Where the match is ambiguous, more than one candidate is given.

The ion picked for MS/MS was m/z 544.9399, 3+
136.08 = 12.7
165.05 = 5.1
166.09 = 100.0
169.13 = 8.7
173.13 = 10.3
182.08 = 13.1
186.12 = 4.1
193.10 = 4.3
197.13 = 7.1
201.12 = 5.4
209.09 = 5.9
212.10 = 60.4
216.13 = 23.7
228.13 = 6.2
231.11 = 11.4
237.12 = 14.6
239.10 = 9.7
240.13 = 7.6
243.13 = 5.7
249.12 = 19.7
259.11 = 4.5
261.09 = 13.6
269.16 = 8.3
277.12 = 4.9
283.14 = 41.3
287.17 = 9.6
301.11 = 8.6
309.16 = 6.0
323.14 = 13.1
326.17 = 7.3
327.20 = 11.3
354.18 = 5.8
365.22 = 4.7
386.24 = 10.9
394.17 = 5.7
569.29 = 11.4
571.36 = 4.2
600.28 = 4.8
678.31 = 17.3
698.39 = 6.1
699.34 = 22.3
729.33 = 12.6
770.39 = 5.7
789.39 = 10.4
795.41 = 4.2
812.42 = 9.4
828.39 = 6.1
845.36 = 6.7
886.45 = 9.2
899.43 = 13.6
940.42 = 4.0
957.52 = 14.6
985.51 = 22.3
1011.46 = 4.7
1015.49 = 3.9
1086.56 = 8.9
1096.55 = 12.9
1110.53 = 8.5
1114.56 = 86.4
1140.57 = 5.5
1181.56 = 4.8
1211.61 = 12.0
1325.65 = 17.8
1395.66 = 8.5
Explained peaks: y1 +F (166.09), y2 +A (237.12), b2 +SK (216.13), b3 +A (287.17), b4 +V (386.24), b6 +GK (571.36), b8 +DC (789.39), b9 +P (886.45), b10 +V (985.51), b11 +E (1114.56), b12 +P (1211.61), b13 +N (1325.65), b3-H2O (269.16), b11-H2O (1096.55), a10 (957.52), a11 (1086.56), internal PV-CO (169.13), internal GK (186.12), internal PV (197.13), internal PN (212.10), internal AVG (228.13), internal PNA (283.14), internal PVE (326.17), internal PNAA (354.18)
Rank 1: SKAVGKDCPVEPNAAF
Reliability: 0.99
Modified residues: none
Molecular formula: C71H113N19O23S
Error: +0.1 ppm
Explained intensity: 60%
Bonds covered: 12 of 15
Organism: Caenorhabditis elegans
Observed mass: 1631.798 Da
Residues whose order the peaks leave open: S1-K2, G5-K6, D7-C8

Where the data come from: Taxon: Caenorhabditis elegans. The sample: strain: syp-4::ha(ie29); gfp::cosa-1(meIs8); genotype: HA-tagged SYP-4, GFP-tagged COSA-1; material: meiotic nuclei from germline; time: young adult (48 hours after L1); medium: peptone-enriched nematode growth medium with E. coli OP50; treatment: bait: anti-HA antibody (SYP-4::HA); extract: anti-HA immunoprecipitation, in-gel digestion. Protease used: chymotrypsin.